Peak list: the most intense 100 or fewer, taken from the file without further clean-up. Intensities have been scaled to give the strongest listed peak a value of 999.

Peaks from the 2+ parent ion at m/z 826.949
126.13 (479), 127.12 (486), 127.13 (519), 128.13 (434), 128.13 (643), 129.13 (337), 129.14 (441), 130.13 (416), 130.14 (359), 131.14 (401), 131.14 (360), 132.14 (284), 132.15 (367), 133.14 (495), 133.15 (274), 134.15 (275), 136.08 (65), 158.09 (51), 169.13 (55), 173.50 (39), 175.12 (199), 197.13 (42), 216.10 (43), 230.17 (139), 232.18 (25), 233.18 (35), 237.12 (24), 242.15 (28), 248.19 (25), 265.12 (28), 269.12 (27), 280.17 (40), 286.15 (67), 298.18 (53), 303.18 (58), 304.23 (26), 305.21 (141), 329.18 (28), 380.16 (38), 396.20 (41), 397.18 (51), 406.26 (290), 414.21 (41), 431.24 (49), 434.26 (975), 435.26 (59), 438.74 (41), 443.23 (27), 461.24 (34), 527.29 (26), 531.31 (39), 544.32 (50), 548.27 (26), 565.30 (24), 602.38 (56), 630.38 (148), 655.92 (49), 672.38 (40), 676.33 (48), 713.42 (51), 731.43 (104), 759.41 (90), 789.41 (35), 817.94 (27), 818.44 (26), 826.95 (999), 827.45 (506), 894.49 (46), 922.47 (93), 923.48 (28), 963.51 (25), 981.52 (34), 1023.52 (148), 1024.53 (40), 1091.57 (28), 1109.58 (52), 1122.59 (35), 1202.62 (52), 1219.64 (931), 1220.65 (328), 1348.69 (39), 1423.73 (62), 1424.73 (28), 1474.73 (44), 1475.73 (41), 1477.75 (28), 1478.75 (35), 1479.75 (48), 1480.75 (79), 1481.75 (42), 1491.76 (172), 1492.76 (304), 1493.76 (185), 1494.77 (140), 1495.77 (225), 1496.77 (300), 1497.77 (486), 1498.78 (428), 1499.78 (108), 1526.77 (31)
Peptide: (tmtpro)-EPVTYSQLQQR
Chance of being right: 0.99
PTMs: a TMTpro tag on the N-terminus
Chemical formula: C66[13C]7H118N18[15N]2O23
Explained intensity: 79%
Backbone bonds with an ion: 10 of 10
Order not shown by the fragments: none
Assigned peaks:
* 175.12 = y1
* 303.18 = y2
* 431.24 = y3
* 544.32 = y4
* 672.38 = y5
* 759.41 = y6
* 922.47 = y7
* 1023.52 = y8
* 1122.59 = y9
* 1219.64 = y10
* 434.26 = b1
* 531.31 = b2
* 630.38 = b3
* 731.43 = b4
* 894.49 = b5
* 981.52 = b6
* 1109.58 = b7
* 158.09 = y1-NH3
* 286.15 = y2-NH3
* 414.21 = y3-NH3
* 527.29 = y4-NH3
* 1202.62 = y10-NH3
* 713.42 = b4-H2O
* 963.51 = b6-H2O
* 1091.57 = b7-H2O
* 406.26 = a1
* 602.38 = a3
* 817.94 = p-H2O++
* 826.95 = p++
* 169.13 = internal PV-CO
* 197.13 = internal PV
* 216.10 = internal SQ
* 237.12 = internal TY-CO
* 242.15 = internal QL
* 265.12 = internal TY
* 280.17 = internal PVT-H2O
* 298.18 = internal PVT
* 329.18 = internal SQL
* 461.24 = internal PVTY
* 548.27 = internal PVTYS
* 676.33 = internal PVTYSQ
* 136.08 = imm(Y)
* 305.21 = intact tag
* 126.13 = tag reporter
* 127.12 = tag reporter
* 127.13 = tag reporter
* 128.13 = tag reporter
* 128.13 = tag reporter
* 129.13 = tag reporter
* 129.14 = tag reporter
* 130.13 = tag reporter
* 130.14 = tag reporter
* 131.14 = tag reporter
* 131.14 = tag reporter
* 132.14 = tag reporter
* 132.15 = tag reporter
* 133.14 = tag reporter
* 133.15 = tag reporter
* 134.15 = tag reporter
* 435.26 = b1 iso1
* 818.44 = p-H2O++ iso1
* 827.45 = p++ iso1
* 923.48 = y7 iso1
* 1024.53 = y8 iso1
* 1220.65 = y10 iso1

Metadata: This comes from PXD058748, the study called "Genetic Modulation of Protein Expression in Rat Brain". Organism of origin: Rattus norvegicus. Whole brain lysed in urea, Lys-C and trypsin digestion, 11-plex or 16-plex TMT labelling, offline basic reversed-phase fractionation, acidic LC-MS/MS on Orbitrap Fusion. Sample details: material: whole brain. The protease used was trypsin. The measurements used Orbitrap Fusion as the mass spectrometer and HCD for fragmentation.